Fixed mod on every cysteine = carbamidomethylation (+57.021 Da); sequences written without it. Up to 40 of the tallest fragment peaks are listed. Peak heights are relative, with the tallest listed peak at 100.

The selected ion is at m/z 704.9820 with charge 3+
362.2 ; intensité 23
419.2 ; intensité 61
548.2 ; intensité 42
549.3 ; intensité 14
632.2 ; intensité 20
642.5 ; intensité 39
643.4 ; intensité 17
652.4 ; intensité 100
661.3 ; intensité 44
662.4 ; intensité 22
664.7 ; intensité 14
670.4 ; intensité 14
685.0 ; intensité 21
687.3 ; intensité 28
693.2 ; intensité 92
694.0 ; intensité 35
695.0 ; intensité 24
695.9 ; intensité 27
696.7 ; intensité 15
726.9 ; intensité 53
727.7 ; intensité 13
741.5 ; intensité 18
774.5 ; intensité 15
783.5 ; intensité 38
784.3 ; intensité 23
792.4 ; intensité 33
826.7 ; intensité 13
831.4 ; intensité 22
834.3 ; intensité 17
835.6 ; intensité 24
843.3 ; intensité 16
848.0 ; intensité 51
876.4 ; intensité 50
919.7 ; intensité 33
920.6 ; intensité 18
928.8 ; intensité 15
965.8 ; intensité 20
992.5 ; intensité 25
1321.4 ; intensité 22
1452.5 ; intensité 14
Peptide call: AGEADGMAMEASSLMLEGSQK [0.99]
Chemical formula: C84H141N23O34S3 | Precursor error: +3.2 ppm | Share of listed intensity explained: 62% | Cleavages seen: 11 of 20 | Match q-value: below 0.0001 | From protein: DUF6376 family protein (B2M23_13075, A0AAC9QUV8) | Neutral mass: 2111.924 Da | Stretches of unproven order: A1-E3, A4-D5, G6-M7, A8-M9, E10-S12, S13-L14, Q20-K21
Matched peaks: [(362.2, "y3"), (419.2, "y4"), (548.2, "y5"), (549.3, "y5 M+1"), (632.2, "b7"), (652.4, "b14-H2O++"), (661.3, "y6"), (662.4, "y6 M+1"), (726.9, "b15++"), (741.5, "y14++"), (774.5, "b16-H2O++"), (783.5, "b16++"), (792.4, "y7"), (834.3, "b9"), (835.6, "y16++"), (848.0, "b17++"), (876.4, "b18++"), (919.7, "b19++"), (928.8, "y18++"), (992.5, "y9"), (1321.4, "b14"), (1452.5, "b15")]

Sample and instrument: Organism(s): Eubacterium limosum. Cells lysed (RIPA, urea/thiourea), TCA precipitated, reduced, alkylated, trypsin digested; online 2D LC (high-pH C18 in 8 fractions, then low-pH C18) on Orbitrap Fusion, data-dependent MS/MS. The sample: strain: ATCC 8486; genome: CP019962.1; material: cells; treatment: gamma-butyrobetaine as growth substrate; dose: 50 mM; medium: defined anaerobic low salt medium. The digestion used trypsin. The peptides were measured on Orbitrap Fusion. Fragment masses are of low resolution, good to about 0.5 m/z.